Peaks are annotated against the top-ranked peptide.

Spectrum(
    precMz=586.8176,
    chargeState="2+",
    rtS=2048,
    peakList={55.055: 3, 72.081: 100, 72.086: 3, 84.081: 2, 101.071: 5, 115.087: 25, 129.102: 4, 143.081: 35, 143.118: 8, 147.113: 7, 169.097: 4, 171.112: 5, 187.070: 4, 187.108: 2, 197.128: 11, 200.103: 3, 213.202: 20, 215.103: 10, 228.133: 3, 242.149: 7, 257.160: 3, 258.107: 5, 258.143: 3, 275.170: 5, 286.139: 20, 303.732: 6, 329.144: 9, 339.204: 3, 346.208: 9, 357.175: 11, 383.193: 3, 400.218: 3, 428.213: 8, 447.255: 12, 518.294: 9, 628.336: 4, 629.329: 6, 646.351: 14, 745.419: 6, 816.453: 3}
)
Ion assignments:
147.11 y1
275.17 y2
346.21 y3
447.26 y4
518.29 y5
646.35 y6
745.42 y7
816.45 y8
143.08 b2
242.15 b3
357.18 b4
428.21 b5
129.10 y1-18
257.16 y2-18
258.14 y2-17
628.34 y6-18
629.33 y6-17
400.22 y8-17^2+
115.09 a2
143.12 internal AV-28
171.11 internal AV
187.07 internal DA
187.11 internal VD-28
200.10 internal QA
215.10 internal VD
228.13 internal VQ
286.14 internal AVD
72.08 imm V
84.08 imm K-17
101.07 imm Q
Possible peptides: {"AAVDAVQATAQK": 0.99}
PTMs: none | Formula: C49H85N15O18 | Protein match: Exopolysaccharide export protein/domain GumC/Wzc1 (GumC) (R53137_KAKDMLNK_00104, A0ABN9YNG7) | Protein positions: 3175-3186 | Protein's organism: Fructobacillus tropaeoli

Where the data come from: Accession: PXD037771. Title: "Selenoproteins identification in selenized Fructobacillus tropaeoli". The sample material stems from Fructobacillus tropaeoli. The sample: strain: CRL 2034; material: cell-free extract; medium: MRSf; time: 24 h growth; extract: size-exclusion chromatography selenium peak fraction, trypsin digest. Protease: trypsin. Mass spectrometer: Q Exactive HF. Fragmentation method: HCD.